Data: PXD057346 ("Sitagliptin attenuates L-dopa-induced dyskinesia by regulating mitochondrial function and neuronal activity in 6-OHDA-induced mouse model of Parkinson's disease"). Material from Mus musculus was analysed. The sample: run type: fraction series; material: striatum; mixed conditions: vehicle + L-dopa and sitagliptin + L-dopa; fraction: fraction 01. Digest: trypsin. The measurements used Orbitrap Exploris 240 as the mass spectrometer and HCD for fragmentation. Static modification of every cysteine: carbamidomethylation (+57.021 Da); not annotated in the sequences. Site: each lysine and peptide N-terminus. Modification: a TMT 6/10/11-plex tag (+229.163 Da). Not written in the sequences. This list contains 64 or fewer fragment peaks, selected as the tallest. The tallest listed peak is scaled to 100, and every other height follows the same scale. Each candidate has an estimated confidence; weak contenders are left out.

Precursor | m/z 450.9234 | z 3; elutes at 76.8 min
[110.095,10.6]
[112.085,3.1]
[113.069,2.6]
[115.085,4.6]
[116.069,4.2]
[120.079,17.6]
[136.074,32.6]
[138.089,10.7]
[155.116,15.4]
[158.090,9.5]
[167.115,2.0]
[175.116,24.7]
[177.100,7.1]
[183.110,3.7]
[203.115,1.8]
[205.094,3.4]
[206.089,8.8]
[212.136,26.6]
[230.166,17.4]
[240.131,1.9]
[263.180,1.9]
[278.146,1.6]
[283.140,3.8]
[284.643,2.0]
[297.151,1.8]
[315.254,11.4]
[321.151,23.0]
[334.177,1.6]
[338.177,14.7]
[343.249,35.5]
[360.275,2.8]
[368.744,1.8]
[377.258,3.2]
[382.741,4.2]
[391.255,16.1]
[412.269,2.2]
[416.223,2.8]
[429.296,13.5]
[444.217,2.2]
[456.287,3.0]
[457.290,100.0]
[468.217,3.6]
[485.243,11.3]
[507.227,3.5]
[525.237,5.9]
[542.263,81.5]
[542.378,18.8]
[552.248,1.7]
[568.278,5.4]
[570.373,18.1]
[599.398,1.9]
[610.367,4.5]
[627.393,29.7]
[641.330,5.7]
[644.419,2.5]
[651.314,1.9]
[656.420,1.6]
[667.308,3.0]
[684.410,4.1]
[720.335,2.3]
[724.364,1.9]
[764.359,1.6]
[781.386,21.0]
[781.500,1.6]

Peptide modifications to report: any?
Yes, it is modified: dehydration on T5.

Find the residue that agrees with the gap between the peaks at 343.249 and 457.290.
The difference is 114.041, which corresponds to asparagine (N), residue mass 114.043.

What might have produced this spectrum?
LNLGT[-18.0106]VGFYR - 0.90

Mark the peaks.
- 112.085: imm(R-NH3)
- 120.079: imm(F)
- 136.074: imm(Y)
- 155.116: internal T[-18.0106]V-CO
- 158.090: y1-NH3
- 175.116: y1
- 177.100: internal GF-CO
- 183.110: internal T[-18.0106]V
- 205.094: internal GF
- 230.166: cleaved tag
- 240.131: internal GT[-18.0106]V
- 297.151: internal GT[-18.0106]VG
- 315.254: a1
- 321.151: y2-NH3
- 338.177: y2
- 343.249: b1
- 429.296: a2
- 457.290: b2
- 468.217: y3-NH3
- 485.243: y3
- 525.237: y4-NH3
- 542.263: y4
- 542.378: a3
- 570.373: b3
- 599.398: a4
- 610.367: b4-NH3
- 627.393: b4
- 641.330: y5
- 724.364: y6
- 764.359: y7-NH3
- 781.386: y7

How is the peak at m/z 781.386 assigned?
m/z 781.386 is due to y7, that is, the last 7 residues (GTVGFYR), charge 1+.